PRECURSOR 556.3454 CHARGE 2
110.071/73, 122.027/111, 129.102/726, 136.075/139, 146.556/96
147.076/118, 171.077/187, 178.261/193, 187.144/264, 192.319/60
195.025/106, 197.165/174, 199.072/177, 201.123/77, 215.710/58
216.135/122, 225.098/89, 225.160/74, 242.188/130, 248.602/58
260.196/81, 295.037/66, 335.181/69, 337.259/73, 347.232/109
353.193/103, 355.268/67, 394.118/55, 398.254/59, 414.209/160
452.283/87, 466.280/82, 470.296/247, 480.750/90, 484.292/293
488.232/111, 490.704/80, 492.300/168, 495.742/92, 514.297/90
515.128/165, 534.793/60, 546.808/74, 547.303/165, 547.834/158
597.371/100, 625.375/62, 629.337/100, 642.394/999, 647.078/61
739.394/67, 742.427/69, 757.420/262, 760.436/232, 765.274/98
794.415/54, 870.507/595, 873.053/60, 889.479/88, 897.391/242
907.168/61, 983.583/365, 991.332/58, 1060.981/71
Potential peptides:
1. KLLDPERKL	75%
2. KLLDPIREK	20%
Measured neutral mass: 1110.676 Da
Peak identities, taking the likeliest candidate: 225.160 b2-17, 242.188 b2, 260.196 y2, 337.259 b3-18, 355.268 b3, 452.283 b4-18, 470.296 b4, 492.300 y8^2, 547.834 prec-17^2, 625.375 y5-17, 642.394 y5, 757.420 y6, 870.507 y7, 983.583 y8

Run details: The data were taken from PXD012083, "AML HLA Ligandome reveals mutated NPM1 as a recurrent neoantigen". Sample organism: Homo sapiens. Cell lysis, HLA class I capture with W6/32 or HLA-DR capture with L243 on Protein A Sepharose, acetic acid elution, MWCO filtration, C18 StageTip desalting; nanoLC-MS/MS on in-house C18 columns, Orbitrap Elite (patients) or Fusion Lumos (cell lines). The sample: clinical group: acute myeloid leukemia; extract: HLA-bound peptides (immunoprecipitation). Enzyme field: none; sample not digested. For these spectra the fragmentation method was HCD.